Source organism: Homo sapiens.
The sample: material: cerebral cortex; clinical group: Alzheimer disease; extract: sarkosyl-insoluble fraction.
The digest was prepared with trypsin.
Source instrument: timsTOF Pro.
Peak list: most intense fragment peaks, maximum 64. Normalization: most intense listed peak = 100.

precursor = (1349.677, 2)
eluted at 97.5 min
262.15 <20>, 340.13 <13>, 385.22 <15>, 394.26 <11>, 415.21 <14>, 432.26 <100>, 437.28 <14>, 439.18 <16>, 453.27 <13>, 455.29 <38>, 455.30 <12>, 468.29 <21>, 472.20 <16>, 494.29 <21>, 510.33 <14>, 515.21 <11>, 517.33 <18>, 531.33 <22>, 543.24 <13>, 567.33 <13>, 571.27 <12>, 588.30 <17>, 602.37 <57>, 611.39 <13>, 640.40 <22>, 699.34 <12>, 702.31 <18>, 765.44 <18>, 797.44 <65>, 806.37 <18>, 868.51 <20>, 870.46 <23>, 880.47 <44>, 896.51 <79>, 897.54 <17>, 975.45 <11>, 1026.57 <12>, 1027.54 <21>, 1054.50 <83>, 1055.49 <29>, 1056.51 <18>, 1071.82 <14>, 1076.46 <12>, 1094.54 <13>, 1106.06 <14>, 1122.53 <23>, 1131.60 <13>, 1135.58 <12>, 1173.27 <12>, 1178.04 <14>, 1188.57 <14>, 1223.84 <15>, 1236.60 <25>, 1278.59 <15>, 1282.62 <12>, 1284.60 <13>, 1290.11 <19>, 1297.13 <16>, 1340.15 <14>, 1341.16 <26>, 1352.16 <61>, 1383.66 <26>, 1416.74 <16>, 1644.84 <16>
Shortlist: {"ILVEGVGEVQEYVDIC(pam)DYAVGLSR isolated at M+1": 0.60, "ILVEGVGEVQ(deam)EYVDIC(pam)DYAVGLSR": 0.30}
A deamidated peptide is hard to tell from a heavier isotope of the unmodified one.
Neutral mass: 2697.339 Da (M+1 peak)
Peak annotations (best match):
262.15 → y2
432.26 → y4
531.33 → y5
602.37 → y6
765.44 → y7
880.47 → y8
1054.50 → y9
1282.62 → y11
455.29 → b4
611.39 → b6
797.44 → b8
896.51 → b9
1178.04 → y21-NH3²⁺
437.28 → b4-H2O
494.29 → b5-H2O
1135.58 → b11-H2O
1340.15 → precursor-H2O²⁺